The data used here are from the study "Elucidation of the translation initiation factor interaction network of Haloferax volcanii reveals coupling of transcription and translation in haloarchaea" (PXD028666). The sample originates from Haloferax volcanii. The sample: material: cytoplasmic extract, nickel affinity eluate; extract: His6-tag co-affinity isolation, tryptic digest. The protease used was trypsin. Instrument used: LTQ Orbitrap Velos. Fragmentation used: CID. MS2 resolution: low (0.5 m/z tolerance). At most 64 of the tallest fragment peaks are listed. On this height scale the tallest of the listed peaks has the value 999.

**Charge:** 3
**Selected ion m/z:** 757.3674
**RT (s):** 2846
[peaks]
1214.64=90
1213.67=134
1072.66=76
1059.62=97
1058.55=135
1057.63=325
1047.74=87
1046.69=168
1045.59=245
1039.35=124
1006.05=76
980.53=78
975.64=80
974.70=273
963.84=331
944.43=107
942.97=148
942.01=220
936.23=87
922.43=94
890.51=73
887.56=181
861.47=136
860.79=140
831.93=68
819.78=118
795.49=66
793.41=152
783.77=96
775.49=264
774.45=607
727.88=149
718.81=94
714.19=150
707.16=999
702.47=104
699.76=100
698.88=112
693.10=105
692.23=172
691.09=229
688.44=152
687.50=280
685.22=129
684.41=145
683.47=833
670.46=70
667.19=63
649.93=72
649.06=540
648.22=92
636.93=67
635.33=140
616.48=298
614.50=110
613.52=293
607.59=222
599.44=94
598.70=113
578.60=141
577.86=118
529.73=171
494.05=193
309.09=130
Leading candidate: HGVPVHEDDAPAASLSADRPASA
Match confidence: 99%
Formula: C95H148N30O35
Theoretical neutral mass: 2269.0723 Da
Organism: Haloferax volcanii
Neutral mass: 2269.080 Da
Specificity: one end was not made by the enzyme
Order not shown by the fragments: H1-D9, D18-R19, P20-A23
Fragment assignments: b14-18^2 = 683.47; y8 = 774.45; b13^2 = 649.06; b19^2 = 963.84; b10 = 1057.63; y6 = 616.48; b12^2 = 613.52; y7 = 687.50; y10 = 974.70; y8 isotope = 775.49; y11 = 1045.59; y13^2 = 607.59; b9^2 = 494.05; y9 = 887.56; y11 isotope = 1046.69; y7 isotope = 688.44; b10 isotope = 1058.55; y13 = 1213.67; b11^2 = 577.86; y6-17 or a6 = 599.44; y13 isotope = 1214.64; y10 isotope = 975.64; y7-17 = 670.46